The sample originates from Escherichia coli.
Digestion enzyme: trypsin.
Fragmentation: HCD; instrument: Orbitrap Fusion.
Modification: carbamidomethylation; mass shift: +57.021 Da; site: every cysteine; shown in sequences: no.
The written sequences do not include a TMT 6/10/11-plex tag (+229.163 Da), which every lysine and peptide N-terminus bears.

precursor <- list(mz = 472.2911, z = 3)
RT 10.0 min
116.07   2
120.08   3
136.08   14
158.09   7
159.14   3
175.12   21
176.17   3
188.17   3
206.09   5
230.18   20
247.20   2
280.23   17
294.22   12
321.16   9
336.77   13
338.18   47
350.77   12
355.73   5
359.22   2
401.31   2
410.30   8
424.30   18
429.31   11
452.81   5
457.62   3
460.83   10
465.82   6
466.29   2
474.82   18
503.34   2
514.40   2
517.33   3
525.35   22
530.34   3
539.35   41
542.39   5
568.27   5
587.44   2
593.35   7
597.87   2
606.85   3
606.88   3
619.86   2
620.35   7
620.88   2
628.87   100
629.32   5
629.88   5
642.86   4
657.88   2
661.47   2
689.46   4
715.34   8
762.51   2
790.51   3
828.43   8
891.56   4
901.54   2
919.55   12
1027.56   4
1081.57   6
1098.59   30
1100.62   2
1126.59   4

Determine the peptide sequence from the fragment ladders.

Precursor m/z = 472.2911, charge = 3+, neutral mass = 1413.851 Da.

y series | from C-terminus | start H2O + H+ (19.018):
y1 175.12: +156.10 = R
y2 338.18: +163.06 = Y
y4 568.27: +230.09 = a mass that would fit E + T, or M + V
y5 715.34: +147.07 = F
y6 828.43: +113.09 = L/I
From the last y ion to the intact peptide (MH+): 586.43 = K(+229.16) with the terminal +229.16

What the steps support is KLF[230.09]YR; they leave the rest open. I and L are not distinguished.

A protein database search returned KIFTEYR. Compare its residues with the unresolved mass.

TE accounts for the 230.09 gap (calc. 230.090).
Total: 1413.839 Da calculated, 1413.851 Da from the precursor.

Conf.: 99%
Ion assignments: 120.08 F immonium, 136.08 Y immonium, 158.09 y1-NH3, 175.12 y1, 294.22 b1++, 321.16 y2-NH3, 338.18 y2, 350.77 b2++, 424.30 b3++, 465.82 b4-H2O++, 466.29 prec-H2O+++, 474.82 b4++, 530.34 b5-H2O++, 539.35 b5++, 568.27 y4, 587.44 b1, 620.88 b6++, 715.34 y5, 828.43 y6